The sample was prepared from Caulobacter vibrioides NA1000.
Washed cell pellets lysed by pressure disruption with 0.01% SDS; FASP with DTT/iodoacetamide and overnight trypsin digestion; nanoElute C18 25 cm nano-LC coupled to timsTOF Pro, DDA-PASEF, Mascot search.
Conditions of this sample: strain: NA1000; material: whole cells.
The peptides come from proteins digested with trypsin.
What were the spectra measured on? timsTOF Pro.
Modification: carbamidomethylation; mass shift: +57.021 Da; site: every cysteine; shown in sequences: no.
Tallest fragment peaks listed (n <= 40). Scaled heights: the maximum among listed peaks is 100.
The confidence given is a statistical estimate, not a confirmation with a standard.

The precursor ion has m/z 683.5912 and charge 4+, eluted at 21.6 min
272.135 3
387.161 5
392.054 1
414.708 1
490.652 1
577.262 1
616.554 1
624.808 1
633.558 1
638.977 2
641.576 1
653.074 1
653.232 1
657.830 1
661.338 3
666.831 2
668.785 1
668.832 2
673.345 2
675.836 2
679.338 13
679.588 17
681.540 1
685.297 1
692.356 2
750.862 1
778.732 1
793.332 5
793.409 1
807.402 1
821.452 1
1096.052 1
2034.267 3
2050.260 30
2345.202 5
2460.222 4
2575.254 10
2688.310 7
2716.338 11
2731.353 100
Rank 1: RDDRPSTTTYRPAPQGDRPFNQR (90%)
Theoretical neutral mass: 2730.3335 Da; Error: +0.8 ppm; Matched intensity: 66%; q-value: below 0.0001; Observed mass: 2730.336 Da
Assignments:
661.338 → y5+
2345.202 → y20+
2460.222 → y21+
2575.254 → y22+
272.135 → b2+
387.161 → b3+
414.708 → b7++
638.977 → b17+++
666.831 → b11-NH3++
750.862 → b13-NH3++
679.338 → precursor-NH3++++
2731.353 → precursor+
679.588 → precursor-NH3++++ isotope